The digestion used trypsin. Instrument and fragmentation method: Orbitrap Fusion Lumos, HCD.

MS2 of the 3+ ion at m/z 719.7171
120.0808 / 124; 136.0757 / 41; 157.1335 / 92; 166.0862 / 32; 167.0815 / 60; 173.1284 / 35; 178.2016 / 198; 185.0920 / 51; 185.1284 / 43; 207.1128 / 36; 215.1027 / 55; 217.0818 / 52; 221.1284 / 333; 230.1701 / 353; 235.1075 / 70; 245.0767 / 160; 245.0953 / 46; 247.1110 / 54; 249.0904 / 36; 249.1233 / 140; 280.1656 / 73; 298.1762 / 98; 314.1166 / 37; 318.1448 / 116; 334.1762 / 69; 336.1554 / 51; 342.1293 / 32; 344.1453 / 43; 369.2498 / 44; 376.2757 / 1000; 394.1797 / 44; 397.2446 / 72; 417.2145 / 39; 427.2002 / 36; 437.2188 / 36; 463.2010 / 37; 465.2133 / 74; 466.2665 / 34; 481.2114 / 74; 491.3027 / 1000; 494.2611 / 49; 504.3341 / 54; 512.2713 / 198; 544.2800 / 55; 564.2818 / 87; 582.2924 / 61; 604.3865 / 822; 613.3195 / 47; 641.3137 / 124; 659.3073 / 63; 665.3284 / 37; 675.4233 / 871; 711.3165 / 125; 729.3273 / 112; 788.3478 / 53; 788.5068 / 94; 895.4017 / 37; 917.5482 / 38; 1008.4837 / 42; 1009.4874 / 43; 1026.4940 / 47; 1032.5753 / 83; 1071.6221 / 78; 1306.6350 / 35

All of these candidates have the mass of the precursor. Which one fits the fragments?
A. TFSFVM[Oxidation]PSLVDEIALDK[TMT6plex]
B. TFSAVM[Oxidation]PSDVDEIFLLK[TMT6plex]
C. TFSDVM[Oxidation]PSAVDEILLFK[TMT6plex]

A fits best. Series b and y, matched ions: 12 for A, 3 for B and 3 for C.

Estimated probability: 0.99
What each peak is: y1 = 376.2757, y2 = 491.3027, y4 = 675.4233, y3 = 604.3865, whole tag = 230.1701, a2 = 221.1284, int PSLVD = 512.2713, int DE = 245.0767, b2 = 249.1233, b6-H2O = 711.3165, int PSLVDE = 641.3137, imm(F) = 120.0808, b3-H2O = 318.1448, b6 = 729.3273, int PSL = 298.1762, y5 = 788.5068, int IA-CO = 157.1335, b5-H2O = 564.2818, y7 = 1032.5753, int SFVM[Oxidation] = 481.2114, b4-H2O = 465.2133, int PSL-H2O = 280.1656, int PSLV = 397.2446, int FS = 235.1075, int SFV = 334.1762, b5 = 582.2924, int PS-H2O = 167.0815, int VD = 215.1027, int VM[Oxidation] = 247.1110, int DE-CO = 217.0818, int PS = 185.0920, b3 = 336.1554, b9 = 1026.4940, int M[Oxidation]P = 245.0953, int FVM[Oxidation] = 394.1797, int VDE = 344.1453, int IA = 185.1284, b9-H2O 13C = 1009.4874, b9-H2O = 1008.4837, y6 = 917.5482, b8-H2O = 895.4017, b6-CH4SO = 665.3284, int FS-CO = 207.1128